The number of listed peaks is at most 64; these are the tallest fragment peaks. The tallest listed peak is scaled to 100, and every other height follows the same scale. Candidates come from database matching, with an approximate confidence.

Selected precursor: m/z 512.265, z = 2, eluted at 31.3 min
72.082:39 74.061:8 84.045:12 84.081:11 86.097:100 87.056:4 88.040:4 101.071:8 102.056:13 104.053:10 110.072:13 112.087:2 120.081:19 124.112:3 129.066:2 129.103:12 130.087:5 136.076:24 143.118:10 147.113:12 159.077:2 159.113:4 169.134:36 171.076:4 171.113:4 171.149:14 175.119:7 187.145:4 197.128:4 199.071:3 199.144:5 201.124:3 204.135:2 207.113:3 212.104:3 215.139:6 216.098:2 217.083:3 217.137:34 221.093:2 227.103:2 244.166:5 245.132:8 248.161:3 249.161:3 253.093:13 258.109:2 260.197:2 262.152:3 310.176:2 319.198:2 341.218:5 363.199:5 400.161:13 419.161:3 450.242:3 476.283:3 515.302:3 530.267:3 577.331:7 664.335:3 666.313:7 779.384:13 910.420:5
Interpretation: IMISEMATK
Confidence in the match: secure
Alternatives: -
Monoisotopic mass: 1022.5140 Da | Order not shown by the fragments: I1-M2, S4-E5
Annotated peaks: 86.097 imm. L/I, 217.137 a2, 102.056 imm. E, 129.103 y1-H2O, 84.045 imm. E-H2O, 147.113 y1, 84.081 imm. K-NH3, 104.053 imm. M, 245.132 b2, 74.061 imm. T, 666.313 y6, 130.087 y1-NH3, 248.161 y2, 450.242 y4, 419.161 internal SEMA, 319.198 y3

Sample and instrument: enzyme=trypsin. Ion dissociation was performed by HCD.